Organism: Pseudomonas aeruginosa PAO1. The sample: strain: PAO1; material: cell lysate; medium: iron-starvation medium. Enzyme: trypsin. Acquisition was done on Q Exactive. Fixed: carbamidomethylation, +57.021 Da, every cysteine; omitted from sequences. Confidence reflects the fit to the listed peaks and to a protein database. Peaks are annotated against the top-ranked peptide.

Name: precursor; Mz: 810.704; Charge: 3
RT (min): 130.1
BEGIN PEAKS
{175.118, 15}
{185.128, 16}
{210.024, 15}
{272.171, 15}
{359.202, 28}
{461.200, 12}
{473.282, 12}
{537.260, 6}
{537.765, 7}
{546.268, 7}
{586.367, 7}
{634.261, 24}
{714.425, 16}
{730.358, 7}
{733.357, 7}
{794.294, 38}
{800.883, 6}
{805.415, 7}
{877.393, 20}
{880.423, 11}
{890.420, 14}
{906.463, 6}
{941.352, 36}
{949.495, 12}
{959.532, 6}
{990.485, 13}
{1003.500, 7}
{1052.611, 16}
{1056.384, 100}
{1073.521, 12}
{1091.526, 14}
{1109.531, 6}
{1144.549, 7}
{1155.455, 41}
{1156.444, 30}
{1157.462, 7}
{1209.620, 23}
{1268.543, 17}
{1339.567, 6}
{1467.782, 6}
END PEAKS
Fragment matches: 175.118 = y1 +R; 272.171 = y2 +P; 359.202 = y3 +S; 634.261 = y5 +CD; 794.294 = y6 +C; 941.352 = y7 +F; 1056.384 = y8 +D; 1155.455 = y9 +V; 1268.543 = y10 +L; 1339.567 = y11 +A; 185.128 = b2 +LA; 877.393 = b8; 990.485 = b9 +L; 1091.526 = b10 +T; 1073.521 = b10-H2O; 1144.549 = b11-H2O
Best match: LADDYVAELTALVDFCCDSPR
Certainty: very strong, 99%
Could also be: -
Calculated mass: 2429.0879 Da | Share of listed intensity explained: 61% | Bond coverage: 13 of 20 | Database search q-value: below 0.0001 | Source protein: Probable non-ribosomal peptide synthetase (PA2402, Q9I179) | Protein positions: 4036-4056 | Protein's organism: Pseudomonas aeruginosa | Precursor neutral mass: 2429.090 Da | Residues the ladder does not order: L1-A2, D3-E8, C17-D18